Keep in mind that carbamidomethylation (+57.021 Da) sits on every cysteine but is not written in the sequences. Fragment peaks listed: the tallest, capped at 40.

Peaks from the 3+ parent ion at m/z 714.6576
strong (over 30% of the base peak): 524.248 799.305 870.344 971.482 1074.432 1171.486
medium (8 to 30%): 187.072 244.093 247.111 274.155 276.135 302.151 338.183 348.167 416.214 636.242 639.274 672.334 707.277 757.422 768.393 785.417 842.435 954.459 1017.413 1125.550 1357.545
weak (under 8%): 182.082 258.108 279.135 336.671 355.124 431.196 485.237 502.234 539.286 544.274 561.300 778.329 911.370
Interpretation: KATDQQIGEPGFACDADRY - 0.99
Chemical formula: C90H136N26O33S
Calculated monoisotopic mass: 2140.9484 Da
Matched intensity: 85%
Protein: SCP domain-containing protein (CELE_Y43F8C.5, Q9XWP2)
Protein positions: 169-187
Organism: Caenorhabditis elegans
Stretches of unproven order: K1-D4, A16-D17
Ions assigned:
y1+: 182.082
int. GE: 187.072
int. DQ: 244.093
int. GFA: 276.135
int. PGF: 302.151
b6++: 336.671
y2+: 338.183
b4+: 416.214
int. EPGF: 431.196
int. DQQI: 485.237
y4+: 524.248
b5+: 544.274
y5+: 639.274
b6+: 672.334
a7+: 757.422
b7-NH3+: 768.393
b7+: 785.417
y6+: 799.305
b8+: 842.435
y7+: 870.344
b9-NH3+: 954.459
b9+: 971.482
y8+: 1017.413
y9+: 1074.432
b11+: 1125.550
y10+: 1171.486
y12+: 1357.545

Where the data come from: The sample originates from Caenorhabditis elegans. Sample details: strain: syp-4::ha(ie29); gfp::cosa-1(meIs8); genotype: HA-tagged SYP-4, GFP-tagged COSA-1; material: meiotic nuclei from germline; time: young adult (48 hours after L1); medium: peptone-enriched nematode growth medium with E. coli OP50; treatment: bait: anti-HA antibody (SYP-4::HA); extract: anti-HA immunoprecipitation, in-gel digestion. Protease for the digest: chymotrypsin.